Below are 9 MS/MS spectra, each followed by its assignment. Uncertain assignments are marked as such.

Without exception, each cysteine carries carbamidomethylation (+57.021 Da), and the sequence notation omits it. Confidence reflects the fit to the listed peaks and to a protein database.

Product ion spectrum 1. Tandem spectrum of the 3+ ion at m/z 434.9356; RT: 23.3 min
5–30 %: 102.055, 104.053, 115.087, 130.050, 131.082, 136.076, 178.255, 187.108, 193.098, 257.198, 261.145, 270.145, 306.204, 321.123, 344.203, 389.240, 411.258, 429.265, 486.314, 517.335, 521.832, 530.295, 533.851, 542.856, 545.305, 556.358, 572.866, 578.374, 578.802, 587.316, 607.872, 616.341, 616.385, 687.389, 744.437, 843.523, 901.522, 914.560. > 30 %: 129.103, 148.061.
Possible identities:
* ASLRKMVKKIE, 90%
Mods: none
Peak identities: 148.061: y1; 616.385: y10(2+); 261.145: y2; 104.053: imm M; 429.265: parent-NH3(3+); 517.335: y4; 572.866: y9(2+); 556.358: b5; 130.050: y1-H2O; 389.240: y3; 411.258: y10(3+); 578.374: b10(2+); 131.082: a2; 102.055: imm E; 521.832: b9(2+); 344.203: b6(2+); 914.560: b8; 607.872: y10-NH3(2+)

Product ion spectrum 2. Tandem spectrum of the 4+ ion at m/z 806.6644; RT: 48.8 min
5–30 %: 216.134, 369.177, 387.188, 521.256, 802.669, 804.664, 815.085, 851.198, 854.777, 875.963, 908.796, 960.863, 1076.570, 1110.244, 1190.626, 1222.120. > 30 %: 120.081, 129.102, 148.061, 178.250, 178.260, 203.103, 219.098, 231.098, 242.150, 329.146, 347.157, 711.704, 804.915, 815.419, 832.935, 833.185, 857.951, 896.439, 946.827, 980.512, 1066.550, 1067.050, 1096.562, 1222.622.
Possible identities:
* GDLTLYHRTSVTDFLRAANPVDFLSKASE, 90%
Mods: none; Species: Homo sapiens
Peak identities: 1067.050: b19(2+) isotope; 148.061: y1; 120.081: imm F; 1066.550: b19(2+); 1222.622: b22(2+) isotope; 896.439: y8; 815.419: b22(3+) isotope; 1222.120: b22(2+); 521.256: y5; 369.177: b4-H2O; 815.085: b22(3+); 387.188: b4; 908.796: y24(3+)

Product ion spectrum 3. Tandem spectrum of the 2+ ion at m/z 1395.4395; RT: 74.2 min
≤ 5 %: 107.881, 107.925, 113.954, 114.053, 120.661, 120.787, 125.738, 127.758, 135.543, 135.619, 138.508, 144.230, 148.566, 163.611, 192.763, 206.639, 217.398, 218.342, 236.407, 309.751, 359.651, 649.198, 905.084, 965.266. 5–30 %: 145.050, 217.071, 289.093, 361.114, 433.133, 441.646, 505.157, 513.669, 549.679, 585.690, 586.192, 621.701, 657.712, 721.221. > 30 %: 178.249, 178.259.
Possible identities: no reliable match

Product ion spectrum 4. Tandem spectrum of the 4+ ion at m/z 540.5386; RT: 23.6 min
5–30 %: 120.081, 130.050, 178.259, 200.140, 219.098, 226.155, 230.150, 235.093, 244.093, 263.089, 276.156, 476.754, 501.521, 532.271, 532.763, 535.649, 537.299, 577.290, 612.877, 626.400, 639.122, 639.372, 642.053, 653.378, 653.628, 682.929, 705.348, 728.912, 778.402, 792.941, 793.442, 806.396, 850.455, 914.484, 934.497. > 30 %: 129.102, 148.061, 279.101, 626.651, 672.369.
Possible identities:
* KAKRKLDGETTDLQDQIAE, 90%
Mods: none; Species: Homo sapiens
Peak identities: 148.061: y1; 672.369: b12(2+); 728.912: b13(2+); 914.484: b16(2+); 219.098: y2; 130.050: y1-H2O; 793.442: b14(2+) isotope; 850.455: b15(2+); 200.140: b2; 792.941: b14(2+)

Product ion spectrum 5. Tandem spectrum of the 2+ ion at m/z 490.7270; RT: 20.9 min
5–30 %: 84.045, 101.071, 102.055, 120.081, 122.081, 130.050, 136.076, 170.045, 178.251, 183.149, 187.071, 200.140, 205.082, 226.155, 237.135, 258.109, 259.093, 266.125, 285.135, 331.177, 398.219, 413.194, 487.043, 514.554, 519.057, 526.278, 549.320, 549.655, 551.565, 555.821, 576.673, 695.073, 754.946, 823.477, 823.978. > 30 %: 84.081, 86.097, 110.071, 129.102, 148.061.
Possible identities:
* IFHQYSGE, 85%
* another sequence or form, 15%
Mods: none; Species: Homo sapiens
Peak identities: 148.061: y1; 110.071: imm H; 86.097: imm L/I; 84.045: imm E-H2O; 130.050: y1-H2O; 205.082: y2; 102.055: imm E; 136.076: imm Y; 398.219: b3; 120.081: imm F; 187.071: y2-H2O; 526.278: b4; 101.071: imm Q; 413.194: internal-FHQ

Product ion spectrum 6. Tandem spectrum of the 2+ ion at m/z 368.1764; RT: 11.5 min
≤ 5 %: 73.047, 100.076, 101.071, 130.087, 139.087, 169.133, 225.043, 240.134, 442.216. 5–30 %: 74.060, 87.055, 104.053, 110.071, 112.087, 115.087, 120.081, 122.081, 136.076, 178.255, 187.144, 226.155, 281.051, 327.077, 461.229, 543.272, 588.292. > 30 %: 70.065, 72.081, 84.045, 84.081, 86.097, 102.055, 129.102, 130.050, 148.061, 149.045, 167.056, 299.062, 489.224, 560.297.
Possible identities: none found

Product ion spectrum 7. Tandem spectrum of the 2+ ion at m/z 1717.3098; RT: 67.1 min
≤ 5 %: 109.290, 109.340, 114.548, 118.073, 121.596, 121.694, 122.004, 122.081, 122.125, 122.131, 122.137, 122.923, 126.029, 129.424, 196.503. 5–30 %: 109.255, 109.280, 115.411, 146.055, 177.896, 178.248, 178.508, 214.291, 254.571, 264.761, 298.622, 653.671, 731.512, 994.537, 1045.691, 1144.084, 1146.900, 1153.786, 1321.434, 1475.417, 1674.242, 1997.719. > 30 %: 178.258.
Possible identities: not identified

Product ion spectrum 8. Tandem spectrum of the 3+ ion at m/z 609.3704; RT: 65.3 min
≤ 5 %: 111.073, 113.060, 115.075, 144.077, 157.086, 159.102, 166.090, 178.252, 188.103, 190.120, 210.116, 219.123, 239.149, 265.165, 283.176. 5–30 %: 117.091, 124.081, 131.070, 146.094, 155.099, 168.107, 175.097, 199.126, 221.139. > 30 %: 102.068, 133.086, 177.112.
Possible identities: not identified

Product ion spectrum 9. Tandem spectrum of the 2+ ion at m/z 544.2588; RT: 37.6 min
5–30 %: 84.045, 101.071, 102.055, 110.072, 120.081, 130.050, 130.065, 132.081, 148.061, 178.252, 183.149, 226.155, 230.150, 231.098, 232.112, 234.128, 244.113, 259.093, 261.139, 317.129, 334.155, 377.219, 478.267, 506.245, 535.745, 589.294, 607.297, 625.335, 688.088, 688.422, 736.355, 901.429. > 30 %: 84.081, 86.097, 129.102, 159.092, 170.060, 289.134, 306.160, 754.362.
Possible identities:
* WFFTKTEE, 98%
Mods: none; Species: Homo sapiens
Peak identities: 159.092: imm W; 754.362: y6; 306.160: a2; 84.081: imm K-NH3; 607.297: y5; 148.061: y1; 901.429: y7; 506.245: y4; 120.081: imm F; 84.045: imm E-H2O; 334.155: b2; 478.267: internal-FTKT; 102.055: imm E; 535.745: parent-NH3(2+); 130.050: y1-H2O; 377.219: internal-FTK; 736.355: y6-H2O; 259.093: y2-H2O

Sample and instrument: The specimen is from Homo sapiens. The study examines how ACAD10 and ACAD11 metabolize 4-hydroxy fatty acids and how ACAD10 is internally cleaved during maturation. This dataset contains proteomic analysis of HA-tagged ACAD10 pulled down from HepG2 cells, used to map the internal cleavage site of ACAD10 by searching with trypsin or GluC (semi-specific) digestion settings. Recorded for this sample: material: cell lysate affinity pull-down; extract: anti-HA pull-down. Proteolysis was carried out with Glu-C. Measured on Orbitrap Fusion Lumos (HCD).